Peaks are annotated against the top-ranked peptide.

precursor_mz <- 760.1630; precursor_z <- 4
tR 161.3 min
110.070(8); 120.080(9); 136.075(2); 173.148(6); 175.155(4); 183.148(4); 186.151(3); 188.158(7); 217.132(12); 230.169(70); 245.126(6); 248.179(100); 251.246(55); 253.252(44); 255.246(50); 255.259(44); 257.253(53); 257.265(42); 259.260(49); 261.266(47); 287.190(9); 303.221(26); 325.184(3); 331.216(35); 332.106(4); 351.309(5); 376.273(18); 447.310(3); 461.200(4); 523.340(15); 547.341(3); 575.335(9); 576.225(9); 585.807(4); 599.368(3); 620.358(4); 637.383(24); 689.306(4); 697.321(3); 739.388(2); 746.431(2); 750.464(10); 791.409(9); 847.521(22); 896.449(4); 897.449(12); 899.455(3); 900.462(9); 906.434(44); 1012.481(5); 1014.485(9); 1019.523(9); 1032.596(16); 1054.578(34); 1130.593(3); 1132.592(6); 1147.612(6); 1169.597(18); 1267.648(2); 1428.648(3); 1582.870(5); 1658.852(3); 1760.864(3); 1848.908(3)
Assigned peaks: 376.273 y1 +K[TMT6plex] | 287.190 b1 +[TMT6plex]-G | 791.409 b5 | 906.434 b6 +D | 1019.523 b7 +I | 1132.592 b8 +L | 120.080 F immonium | 136.075 Y immonium | 230.169 cleaved tag
Candidate sequences: {"[TMT6plex]-GLEFDDILLYNFFK[TMT6plex]DSQASK[TMT6plex]": "90%"}
Modifications: a TMT 6/10/11-plex tag on the N-terminus, a TMT 6/10/11-plex tag on K14 and a TMT 6/10/11-plex tag on K20 | Mass error: -6.2 ppm | Share of listed intensity explained: 17% | Backbone bonds with an ion: 6 of 19 | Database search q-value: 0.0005 | Source protein: UvrD-like helicase C-terminal domain-containing protein (AM593_00808, A0A3L5TRD2) | Location: 542-561 | Taxon: Mytilus galloprovincialis | Measured neutral mass: 3036.623 Da | Residues the ladder does not order: L2-D5, L9-S19

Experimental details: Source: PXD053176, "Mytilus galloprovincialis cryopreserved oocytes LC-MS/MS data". Origin (species): Mytilus galloprovincialis. Experimental condition: material: oocytes; multiplexed conditions: seawater control, DMSO 1.5 M, ethylene glycol 1.5 M, each cryoprotectant with flash freezing or monitored slow freezing; fraction: 7. Proteolysis was carried out with trypsin. The instrument in this experiment was LTQ Orbitrap Elite.